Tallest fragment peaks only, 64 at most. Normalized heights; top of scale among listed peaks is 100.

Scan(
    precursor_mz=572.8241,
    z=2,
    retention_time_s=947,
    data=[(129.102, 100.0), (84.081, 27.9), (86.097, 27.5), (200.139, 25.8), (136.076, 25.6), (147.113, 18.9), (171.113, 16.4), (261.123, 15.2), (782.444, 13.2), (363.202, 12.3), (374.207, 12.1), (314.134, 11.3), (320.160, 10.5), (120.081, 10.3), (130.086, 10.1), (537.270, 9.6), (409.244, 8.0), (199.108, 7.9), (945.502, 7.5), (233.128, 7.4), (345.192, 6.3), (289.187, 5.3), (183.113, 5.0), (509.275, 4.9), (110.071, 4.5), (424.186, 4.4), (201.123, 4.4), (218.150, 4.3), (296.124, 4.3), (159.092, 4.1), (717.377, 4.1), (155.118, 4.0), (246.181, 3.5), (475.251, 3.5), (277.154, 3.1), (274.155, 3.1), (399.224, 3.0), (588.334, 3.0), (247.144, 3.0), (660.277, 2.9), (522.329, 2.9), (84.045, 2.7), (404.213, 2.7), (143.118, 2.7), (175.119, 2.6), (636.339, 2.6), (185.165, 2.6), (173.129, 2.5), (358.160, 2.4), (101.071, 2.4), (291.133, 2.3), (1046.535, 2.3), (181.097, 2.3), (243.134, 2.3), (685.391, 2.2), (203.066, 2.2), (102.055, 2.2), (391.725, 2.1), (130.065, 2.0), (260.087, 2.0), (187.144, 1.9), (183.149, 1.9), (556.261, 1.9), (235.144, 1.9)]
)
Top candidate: AKYPYIYVK, probability 0.99
Modified residues: none
Monoisotopic mass: 1143.6328 Da
Precursor mass error: +0.7 ppm
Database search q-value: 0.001
What each peak is: 129.102 -> y1-H2O | 84.081 -> imm. K-NH3 | 86.097 -> imm. L/I | 200.139 -> b2 | 136.076 -> imm. Y | 147.113 -> y1 | 782.444 -> y6 | 363.202 -> b3 | 374.207 -> int PYI | 130.086 -> y1-NH3 | 537.270 -> int YPYI | 409.244 -> y3 | 945.502 -> y7 | 345.192 -> b3-H2O | 183.113 -> b2-NH3 | 424.186 -> int YPY | 246.181 -> y2 | 522.329 -> y4 | 636.339 -> int PYIYV | 685.391 -> y5 | 391.725 -> y6++
Probable second peptide in the scan: PTDIEIADAAK/2 at m/z 572.30, with 199.108 -> b2 | 218.150 -> y2 | 289.187 -> y3 | 314.134 -> b3 | 404.213 -> y4 | 475.251 -> y5 | 556.261 -> b5 | 588.334 -> y6 | 717.377 -> y7 | 1046.535 -> y10

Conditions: Protease: trypsin. These are HCD spectra acquired on Q Exactive.